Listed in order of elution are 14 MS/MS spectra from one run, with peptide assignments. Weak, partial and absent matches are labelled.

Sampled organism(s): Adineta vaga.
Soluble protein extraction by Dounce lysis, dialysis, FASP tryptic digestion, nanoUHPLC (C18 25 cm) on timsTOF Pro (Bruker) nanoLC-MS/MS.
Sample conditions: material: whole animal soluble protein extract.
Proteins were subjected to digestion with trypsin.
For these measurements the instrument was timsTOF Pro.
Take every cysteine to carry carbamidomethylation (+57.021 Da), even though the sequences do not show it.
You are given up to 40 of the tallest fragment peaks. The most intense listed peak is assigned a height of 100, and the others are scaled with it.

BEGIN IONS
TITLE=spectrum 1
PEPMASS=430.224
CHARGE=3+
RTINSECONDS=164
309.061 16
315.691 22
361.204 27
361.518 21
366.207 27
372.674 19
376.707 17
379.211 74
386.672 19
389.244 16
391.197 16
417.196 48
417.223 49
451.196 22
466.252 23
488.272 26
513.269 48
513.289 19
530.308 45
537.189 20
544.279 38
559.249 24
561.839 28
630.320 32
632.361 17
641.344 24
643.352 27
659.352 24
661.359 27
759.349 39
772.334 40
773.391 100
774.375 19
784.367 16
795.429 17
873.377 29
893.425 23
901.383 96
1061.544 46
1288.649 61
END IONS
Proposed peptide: RAHEYDEIKK
Match confidence: very weak, 35%
Other possibilities: other, moderate, 65%
Peak labels:
386.672	b6++
451.196	b7++
632.361	y5
772.334	b6
795.429	y6
901.383	b7
1061.544	y8

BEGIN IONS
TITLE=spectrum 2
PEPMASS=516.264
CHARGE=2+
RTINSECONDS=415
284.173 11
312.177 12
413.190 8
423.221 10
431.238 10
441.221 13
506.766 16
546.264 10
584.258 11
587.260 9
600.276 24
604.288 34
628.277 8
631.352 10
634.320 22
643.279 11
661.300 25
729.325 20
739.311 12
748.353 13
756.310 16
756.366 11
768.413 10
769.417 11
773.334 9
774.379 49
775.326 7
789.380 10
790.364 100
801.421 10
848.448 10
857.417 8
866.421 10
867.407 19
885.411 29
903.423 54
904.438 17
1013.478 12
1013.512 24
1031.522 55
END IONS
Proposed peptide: KELDDFHK
Match confidence: very strong, 99%
Other possibilities: -
Monoisotopic mass: 1030.5084 Da | Bond coverage: 7 of 7 | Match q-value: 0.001
Peak labels:
284.173	y2
431.238	y3
546.264	y4
584.258	b5-NH3
643.279	y5-H2O
661.300	y5
748.353	b6
756.366	y6-H2O
774.379	y6
857.417	a7
867.407	b7-H2O
885.411	b7
903.423	y7
1031.522	p

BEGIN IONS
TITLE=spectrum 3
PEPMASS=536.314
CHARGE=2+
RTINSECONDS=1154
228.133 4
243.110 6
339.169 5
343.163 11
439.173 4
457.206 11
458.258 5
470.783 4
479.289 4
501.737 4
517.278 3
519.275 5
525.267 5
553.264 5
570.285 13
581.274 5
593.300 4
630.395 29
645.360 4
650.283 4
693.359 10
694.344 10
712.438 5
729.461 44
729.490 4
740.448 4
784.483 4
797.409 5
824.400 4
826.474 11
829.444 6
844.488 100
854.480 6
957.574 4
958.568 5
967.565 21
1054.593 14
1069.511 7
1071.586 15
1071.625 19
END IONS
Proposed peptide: NLDVNQLKK
Match confidence: moderate, 80%
Other possibilities: other, very weak, 20%
Peak labels:
228.133	b2
243.110	int. NQ
343.163	b3
457.206	int. DVNQ
470.783	y8-NH3++
479.289	y8++
630.395	y5
712.438	y6-NH3
729.461	y6
797.409	b7
826.474	y7-H2O
844.488	y7
957.574	y8

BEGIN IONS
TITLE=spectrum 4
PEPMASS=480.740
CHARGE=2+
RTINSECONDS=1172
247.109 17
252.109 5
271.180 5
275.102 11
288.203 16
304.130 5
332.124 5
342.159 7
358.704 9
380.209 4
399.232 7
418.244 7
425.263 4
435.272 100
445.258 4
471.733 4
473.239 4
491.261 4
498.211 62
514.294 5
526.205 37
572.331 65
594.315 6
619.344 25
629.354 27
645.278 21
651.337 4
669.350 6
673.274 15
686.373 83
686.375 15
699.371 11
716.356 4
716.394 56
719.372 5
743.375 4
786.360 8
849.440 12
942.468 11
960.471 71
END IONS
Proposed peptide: (-17.03)-QYNFHIR
Match confidence: strong, 95%
Other possibilities: -
Monoisotopic mass: 959.4613 Da | Bond coverage: 6 of 6 | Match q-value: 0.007
Peak labels:
247.109	a2
271.180	y2-NH3
275.102	b2
288.203	y2
425.263	y3
471.733	p-H2O++
572.331	y4
645.278	a5
669.350	y5-NH3
673.274	b5
686.373	y5
786.360	b6
849.440	y6
960.471	p

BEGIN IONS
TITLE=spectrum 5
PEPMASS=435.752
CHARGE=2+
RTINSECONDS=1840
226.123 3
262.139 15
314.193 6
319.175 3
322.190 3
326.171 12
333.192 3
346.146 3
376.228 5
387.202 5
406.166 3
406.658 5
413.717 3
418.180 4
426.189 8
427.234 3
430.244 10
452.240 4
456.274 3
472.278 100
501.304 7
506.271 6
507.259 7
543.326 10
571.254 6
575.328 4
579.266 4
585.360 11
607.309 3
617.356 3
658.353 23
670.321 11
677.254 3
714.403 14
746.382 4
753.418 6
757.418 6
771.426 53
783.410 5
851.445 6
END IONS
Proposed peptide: VGEIPLDK
Match confidence: strong, 95%
Other possibilities: -
Monoisotopic mass: 869.4858 Da | Bond coverage: 5 of 7 | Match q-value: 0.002
Peak labels:
262.139	y2
326.171	int. PLD
427.234	p-NH3++
472.278	y4
585.360	y5
714.403	y6
753.418	y7-H2O
771.426	y7

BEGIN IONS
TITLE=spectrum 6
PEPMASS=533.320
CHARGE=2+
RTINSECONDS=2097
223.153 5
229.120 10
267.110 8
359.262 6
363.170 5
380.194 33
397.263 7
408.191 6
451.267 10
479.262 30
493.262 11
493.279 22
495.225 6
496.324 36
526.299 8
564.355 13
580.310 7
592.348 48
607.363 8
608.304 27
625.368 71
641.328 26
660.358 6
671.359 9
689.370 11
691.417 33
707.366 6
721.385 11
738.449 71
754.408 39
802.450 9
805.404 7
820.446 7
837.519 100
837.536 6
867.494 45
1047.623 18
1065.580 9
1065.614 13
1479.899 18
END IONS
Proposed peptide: VVEIEHVLK
Match confidence: strong, 90%
Other possibilities: -
Monoisotopic mass: 1064.6230 Da | Bond coverage: 5 of 8 | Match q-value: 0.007 | From protein: Uncharacterized protein (XAT740_LOCUS59549, A0A816GLR2)
Peak labels:
359.262	y3
380.194	int. IEH
451.267	b8-H2O++
479.262	int. IEHV
496.324	y4
607.363	y5-H2O
625.368	y5
689.370	b6-H2O
707.366	b6
738.449	y6
867.494	y7

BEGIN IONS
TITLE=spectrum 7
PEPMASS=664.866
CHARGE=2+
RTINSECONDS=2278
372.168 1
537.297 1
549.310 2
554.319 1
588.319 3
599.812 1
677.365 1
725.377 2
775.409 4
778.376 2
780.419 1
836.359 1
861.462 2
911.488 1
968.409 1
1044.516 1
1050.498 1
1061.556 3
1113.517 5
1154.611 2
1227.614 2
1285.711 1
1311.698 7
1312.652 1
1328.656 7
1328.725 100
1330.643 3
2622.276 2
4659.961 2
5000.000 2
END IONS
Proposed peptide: LHFRPEFLNR
Match confidence: strong, 85%
Other possibilities: other, very weak, 15%
Monoisotopic mass: 1327.7149 Da | Bond coverage: 3 of 9 | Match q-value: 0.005
Peak labels:
537.297	b4-NH3
549.310	y4
554.319	b4
599.812	y9-NH3++
775.409	y6
780.419	b6
1061.556	y8-NH3
1154.611	b9
1328.725	p

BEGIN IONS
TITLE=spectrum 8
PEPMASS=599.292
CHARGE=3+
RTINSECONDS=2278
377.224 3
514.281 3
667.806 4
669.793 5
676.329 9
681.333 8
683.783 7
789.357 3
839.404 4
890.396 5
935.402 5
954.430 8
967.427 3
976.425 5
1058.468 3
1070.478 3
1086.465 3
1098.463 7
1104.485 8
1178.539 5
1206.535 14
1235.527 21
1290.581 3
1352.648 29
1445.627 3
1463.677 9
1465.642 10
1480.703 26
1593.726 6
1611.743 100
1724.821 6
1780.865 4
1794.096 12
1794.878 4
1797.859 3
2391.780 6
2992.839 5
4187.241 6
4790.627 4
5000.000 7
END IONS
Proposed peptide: AIMQFDREQYHMVK
Match confidence: strong, 90%
Other possibilities: -
Monoisotopic mass: 1794.8545 Da | Bond coverage: 6 of 13 | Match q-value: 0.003
Peak labels:
377.224	y3
514.281	y4
1352.648	y10
1463.677	y11-NH3
1480.703	y11
1593.726	y12-H2O
1611.743	y12
1724.821	y13

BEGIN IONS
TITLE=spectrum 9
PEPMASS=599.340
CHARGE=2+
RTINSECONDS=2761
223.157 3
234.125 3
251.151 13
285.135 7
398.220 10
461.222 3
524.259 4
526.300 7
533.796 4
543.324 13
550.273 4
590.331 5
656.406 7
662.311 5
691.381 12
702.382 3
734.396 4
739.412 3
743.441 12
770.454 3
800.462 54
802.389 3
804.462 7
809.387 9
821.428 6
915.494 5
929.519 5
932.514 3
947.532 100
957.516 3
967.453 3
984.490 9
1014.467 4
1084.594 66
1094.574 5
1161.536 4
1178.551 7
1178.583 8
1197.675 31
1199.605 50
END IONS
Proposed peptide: IHFGSLPSALR
Match confidence: very strong, 99%
Other possibilities: -
Monoisotopic mass: 1196.6666 Da | Bond coverage: 6 of 10 | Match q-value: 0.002
Peak labels:
223.157	a2
251.151	b2
285.135	int. HF
398.220	b3
524.259	b5-H2O
526.300	y5-NH3
533.796	y10-H2O++
543.324	y5
590.331	p-H2O++
656.406	y6
734.396	b7-H2O
743.441	y7
800.462	y8
821.428	b8-H2O
929.519	y9-H2O
947.532	y9
1084.594	y10
1197.675	p

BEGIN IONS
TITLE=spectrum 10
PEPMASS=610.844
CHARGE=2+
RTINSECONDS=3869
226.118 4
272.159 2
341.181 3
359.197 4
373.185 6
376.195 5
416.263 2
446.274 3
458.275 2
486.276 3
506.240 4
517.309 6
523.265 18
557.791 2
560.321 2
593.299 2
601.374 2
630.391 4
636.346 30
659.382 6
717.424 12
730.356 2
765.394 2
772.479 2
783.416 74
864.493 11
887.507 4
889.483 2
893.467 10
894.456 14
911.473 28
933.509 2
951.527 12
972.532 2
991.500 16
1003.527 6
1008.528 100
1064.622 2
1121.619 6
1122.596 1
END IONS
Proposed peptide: VLPQFIFNSR
Match confidence: very strong, 99%
Other possibilities: -
Monoisotopic mass: 1219.6713 Da | Bond coverage: 7 of 9 | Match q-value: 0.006 | From protein: Eukaryotic translation initiation factor 5B (XAT740_LOCUS28897, A0A815DV22)
Peak labels:
226.118	int. PQ
373.185	int. PQF
376.195	y3
486.276	int. LPQF
506.240	y4-NH3
523.265	y4
636.346	y5
783.416	y6
893.467	y7-H2O
894.456	y7-NH3
911.473	y7
991.500	y8-NH3
1008.528	y8
1121.619	y9

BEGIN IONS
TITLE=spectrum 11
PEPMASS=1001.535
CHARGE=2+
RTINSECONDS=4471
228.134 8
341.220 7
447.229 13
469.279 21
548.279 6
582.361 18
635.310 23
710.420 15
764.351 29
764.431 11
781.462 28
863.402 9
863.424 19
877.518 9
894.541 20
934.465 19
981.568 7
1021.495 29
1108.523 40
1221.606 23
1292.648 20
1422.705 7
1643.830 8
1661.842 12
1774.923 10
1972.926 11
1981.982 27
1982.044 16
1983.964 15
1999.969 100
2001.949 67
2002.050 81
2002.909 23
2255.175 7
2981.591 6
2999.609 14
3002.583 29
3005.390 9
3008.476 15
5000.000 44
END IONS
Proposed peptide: RQALLQALGDVNEQYRK
Match confidence: moderate, 65%
Other possibilities: RQALLQLAGDVNEQYRK, very weak, 5%; other, very weak, 30%
Peak labels (best match):
469.279	b4
582.361	b5
710.420	b6
764.431	b7-NH3
781.462	b7
877.518	b8-NH3
894.541	b8
1108.523	y9
1221.606	y10
1292.648	y11
2002.050	p

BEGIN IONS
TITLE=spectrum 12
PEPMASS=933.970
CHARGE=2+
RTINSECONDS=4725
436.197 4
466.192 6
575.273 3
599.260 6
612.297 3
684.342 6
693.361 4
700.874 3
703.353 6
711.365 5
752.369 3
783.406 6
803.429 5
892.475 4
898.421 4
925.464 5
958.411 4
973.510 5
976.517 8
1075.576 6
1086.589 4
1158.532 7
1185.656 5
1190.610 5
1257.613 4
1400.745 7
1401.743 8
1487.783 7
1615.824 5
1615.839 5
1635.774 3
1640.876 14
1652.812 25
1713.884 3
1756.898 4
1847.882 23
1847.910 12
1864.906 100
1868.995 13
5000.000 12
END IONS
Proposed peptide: DVPLGQVTVDMIYGGM(+15.99)R
Match confidence: weak, 60%
Other possibilities: DVPIGQVTVDMIYGGM(+15.99)R, very weak, 30%
Peak labels (best match):
436.197	y4
599.260	y5
892.475	b9-NH3
958.411	y8
1158.532	y10
1635.774	y15-NH3
1652.812	y15

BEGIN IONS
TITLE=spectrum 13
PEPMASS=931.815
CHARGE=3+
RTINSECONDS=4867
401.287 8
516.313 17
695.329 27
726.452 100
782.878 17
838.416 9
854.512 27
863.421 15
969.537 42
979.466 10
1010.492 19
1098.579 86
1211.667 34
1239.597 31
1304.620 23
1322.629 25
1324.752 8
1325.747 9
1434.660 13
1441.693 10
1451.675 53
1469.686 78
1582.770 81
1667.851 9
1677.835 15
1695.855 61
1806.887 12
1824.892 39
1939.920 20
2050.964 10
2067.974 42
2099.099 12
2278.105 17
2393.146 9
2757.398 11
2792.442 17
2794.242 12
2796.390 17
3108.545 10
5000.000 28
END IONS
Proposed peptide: (+42.01)-LERM(+15.99)NLIAVLLTLLCNTYDASRR
Match confidence: weak, 55%
Other possibilities: other, weak, 45%
Peak labels:
782.878	y13-H2O++
1098.579	b9
1211.667	b10
1324.752	b11
1325.747	b11 M+1
1451.675	y12-H2O
1469.686	y12
1582.770	y13
1677.835	y14-H2O
1695.855	y14

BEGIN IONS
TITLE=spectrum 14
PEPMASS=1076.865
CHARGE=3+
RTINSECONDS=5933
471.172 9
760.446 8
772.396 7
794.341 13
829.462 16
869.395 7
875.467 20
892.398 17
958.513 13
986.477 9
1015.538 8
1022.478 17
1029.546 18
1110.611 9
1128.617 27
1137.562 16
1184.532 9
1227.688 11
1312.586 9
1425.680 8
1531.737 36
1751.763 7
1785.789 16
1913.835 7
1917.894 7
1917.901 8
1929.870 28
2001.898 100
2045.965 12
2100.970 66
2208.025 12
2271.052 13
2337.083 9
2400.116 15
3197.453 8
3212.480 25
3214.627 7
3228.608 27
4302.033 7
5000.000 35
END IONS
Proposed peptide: LDSTSVLIEAIVPEDEPATFEDVFDVYSK
Match confidence: very weak, 30%
Other possibilities: LDSTSVLIEAVIPEDEPATFEDVFDVYSK, very weak, 15%; other, weak, 55%
Peak labels (best match):
829.462	b8
958.513	b9
1029.546	b10
2271.052	y20
2400.116	y21